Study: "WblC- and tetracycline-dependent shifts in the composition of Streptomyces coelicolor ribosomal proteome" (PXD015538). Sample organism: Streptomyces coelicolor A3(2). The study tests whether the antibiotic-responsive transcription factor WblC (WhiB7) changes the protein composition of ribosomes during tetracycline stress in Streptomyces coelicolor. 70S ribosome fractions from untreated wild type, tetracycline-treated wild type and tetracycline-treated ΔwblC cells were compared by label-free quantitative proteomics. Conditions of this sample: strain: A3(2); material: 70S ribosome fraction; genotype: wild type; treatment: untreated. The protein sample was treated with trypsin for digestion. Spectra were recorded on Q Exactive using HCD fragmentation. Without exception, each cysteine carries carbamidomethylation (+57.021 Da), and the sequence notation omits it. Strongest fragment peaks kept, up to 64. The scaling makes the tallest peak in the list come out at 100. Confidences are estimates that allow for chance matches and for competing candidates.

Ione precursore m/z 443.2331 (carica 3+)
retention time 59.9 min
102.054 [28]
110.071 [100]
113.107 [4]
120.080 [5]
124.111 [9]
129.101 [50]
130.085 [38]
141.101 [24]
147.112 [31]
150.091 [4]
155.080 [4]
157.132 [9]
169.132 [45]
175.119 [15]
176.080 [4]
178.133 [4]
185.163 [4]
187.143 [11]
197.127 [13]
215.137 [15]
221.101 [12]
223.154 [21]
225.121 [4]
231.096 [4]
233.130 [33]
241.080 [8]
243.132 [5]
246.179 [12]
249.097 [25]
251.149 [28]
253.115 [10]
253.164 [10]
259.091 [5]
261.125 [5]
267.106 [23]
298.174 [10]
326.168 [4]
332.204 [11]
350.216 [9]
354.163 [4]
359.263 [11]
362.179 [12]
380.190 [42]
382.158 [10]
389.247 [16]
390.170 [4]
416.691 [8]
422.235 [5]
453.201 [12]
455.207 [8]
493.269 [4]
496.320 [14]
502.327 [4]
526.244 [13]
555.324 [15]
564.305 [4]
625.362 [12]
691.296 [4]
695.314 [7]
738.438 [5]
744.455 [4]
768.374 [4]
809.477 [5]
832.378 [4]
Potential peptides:
* M(ox)LEEALEHLVK | 0.99
Calculated monoisotopic mass: 1326.6853 Da; Precursor error: -5.9 ppm; Bonds covered: 8 of 10; From protein: RNA-binding protein KhpA (khpA, P0A4Q4)
Matched peaks: 102.054 (immonium E) | 110.071 (immonium H) | 129.101 (y1-18) | 130.085 (y1-17) | 147.112 (y1) | 197.127 (b2-64) | 233.130 (a2) | 246.179 (y2) | 261.125 (b2) | 326.168 (b3-64) | 350.216 (int HLV) | 359.263 (y3) | 362.179 (int LEH-18) | 380.190 (int LEH) | 390.170 (b3) | 455.207 (b4-64) | 496.320 (y4) | 526.244 (b5-64) | 625.362 (y5) | 768.374 (b7-64) | 809.477 (y7)